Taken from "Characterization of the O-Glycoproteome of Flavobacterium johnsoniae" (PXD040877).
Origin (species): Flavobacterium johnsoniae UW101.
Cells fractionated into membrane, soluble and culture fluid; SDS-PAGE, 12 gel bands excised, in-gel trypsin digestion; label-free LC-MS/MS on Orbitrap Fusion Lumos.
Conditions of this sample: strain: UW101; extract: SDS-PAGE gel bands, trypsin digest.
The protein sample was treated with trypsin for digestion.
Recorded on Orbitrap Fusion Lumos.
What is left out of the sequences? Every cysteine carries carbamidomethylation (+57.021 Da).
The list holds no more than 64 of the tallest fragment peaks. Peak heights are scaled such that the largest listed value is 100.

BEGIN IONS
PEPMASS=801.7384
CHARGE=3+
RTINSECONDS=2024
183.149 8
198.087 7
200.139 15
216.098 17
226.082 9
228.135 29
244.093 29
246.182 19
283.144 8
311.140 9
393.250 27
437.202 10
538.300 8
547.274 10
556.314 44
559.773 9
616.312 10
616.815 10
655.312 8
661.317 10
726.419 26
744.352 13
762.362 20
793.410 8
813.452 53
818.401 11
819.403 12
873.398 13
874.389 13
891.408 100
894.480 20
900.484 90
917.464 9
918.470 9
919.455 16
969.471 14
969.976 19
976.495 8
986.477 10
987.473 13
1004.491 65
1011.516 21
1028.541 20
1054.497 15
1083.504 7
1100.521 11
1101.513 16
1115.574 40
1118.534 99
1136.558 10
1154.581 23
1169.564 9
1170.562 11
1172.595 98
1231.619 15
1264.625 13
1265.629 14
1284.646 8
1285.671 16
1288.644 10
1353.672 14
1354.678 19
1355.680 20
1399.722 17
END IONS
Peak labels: 246.182: y(2) | 393.250: y(3) | 556.314: y(4) | 726.419: y(6) | 813.452: y(7) | 900.484: y(8) | 1028.541: y(9) | 1115.574: y(10) | 1172.595: y(11) | 1285.671: y(12) | 1399.722: y(13) | 547.274: b(5) | 661.317: b(6) | 762.362: b(7) | 891.408: b(8) | 1004.491: b(9) | 1118.534: b(10) | 559.773: b(10)++ | 1231.619: b(11) | 616.312: b(11)++ | 1288.644: b(12) | 538.300: y(4)-H2O | 1011.516: y(9)-NH3 | 1154.581: y(11)-H2O | 744.352: b(7)-H2O | 873.398: b(8)-H2O | 437.202: b(8)-H2O++ | 986.477: b(9)-H2O | 987.473: b(9)-NH3 | 1100.521: b(10)-H2O | 1101.513: b(10)-NH3 | 976.495: a(9) | 198.087: int(NT-H2O) | 200.139: int(IN-CO) | 216.098: int(NT) | 226.082: int(EN-H2O) | 228.135: int(IN) | 244.093: int(EN) | 283.144: int(YF-CO) | 311.140: int(YF) | 616.815: b(11)++ iso1
Candidate sequences:
1. KTTSENTEINLGSQSSGIYFVK, probability 99%
PTMs: none; Formula: C104H167N27O38; Theoretical neutral mass: 2402.1965 Da; Share of listed intensity explained: 79%; Cleavages seen: 15 of 21; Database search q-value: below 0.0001; From protein: cellulase (Fjoh_1022, A5FL64); Protein's organism: Flavobacterium johnsoniae; Neutral mass: 2402.193 Da